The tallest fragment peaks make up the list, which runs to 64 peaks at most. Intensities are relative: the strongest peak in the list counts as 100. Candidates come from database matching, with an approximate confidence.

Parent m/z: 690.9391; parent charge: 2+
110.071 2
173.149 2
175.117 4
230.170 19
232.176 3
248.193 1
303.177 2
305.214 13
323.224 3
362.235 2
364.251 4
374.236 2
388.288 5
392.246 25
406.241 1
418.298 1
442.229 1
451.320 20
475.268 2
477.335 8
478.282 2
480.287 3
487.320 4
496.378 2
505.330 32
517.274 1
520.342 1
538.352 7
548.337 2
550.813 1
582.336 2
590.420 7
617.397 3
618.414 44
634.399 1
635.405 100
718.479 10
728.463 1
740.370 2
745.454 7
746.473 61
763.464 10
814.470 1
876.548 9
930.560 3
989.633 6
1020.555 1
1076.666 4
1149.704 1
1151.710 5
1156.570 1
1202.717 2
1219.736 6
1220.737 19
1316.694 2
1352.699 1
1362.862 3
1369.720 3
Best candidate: [TMTpro]-SLLQPSK[TMTpro], very strong, 99%
Formula: C50[13C]14H111N11[15N]4O17 | Share of listed intensity explained: 76% | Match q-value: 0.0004 | Protein match: Complement component C8 alpha chain (C8a, Q8K182) | Position in protein: 62-68 | Protein's organism: Mus musculus | Residues the ladder does not order: none
Assignments:
| m/z | ion |
|---|---|
| 451.320 | y1 |
| 538.352 | y2 |
| 635.405 | y3 |
| 763.464 | y4 |
| 876.548 | y5 |
| 989.633 | y6 |
| 392.246 | b1 |
| 505.330 | b2 |
| 618.414 | b3 |
| 746.473 | b4 |
| 930.560 | b6 |
| 520.342 | y2-H2O |
| 617.397 | y3-H2O |
| 745.454 | y4-H2O |
| 487.320 | b2-H2O |
| 728.463 | b4-H2O |
| 364.251 | a1 |
| 477.335 | a2 |
| 590.420 | a3 |
| 718.479 | a4 |
| 305.214 | tag ion |

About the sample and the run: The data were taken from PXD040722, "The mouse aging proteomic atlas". Biological source: Mus musculus. Sample conditions: strain: C57BL/6J; genotype: wild type; mixed in run: ages 6, 15, 24 and 30 months. The digest was prepared with trypsin. Measurements were performed with Orbitrap Fusion Lumos as the instrument.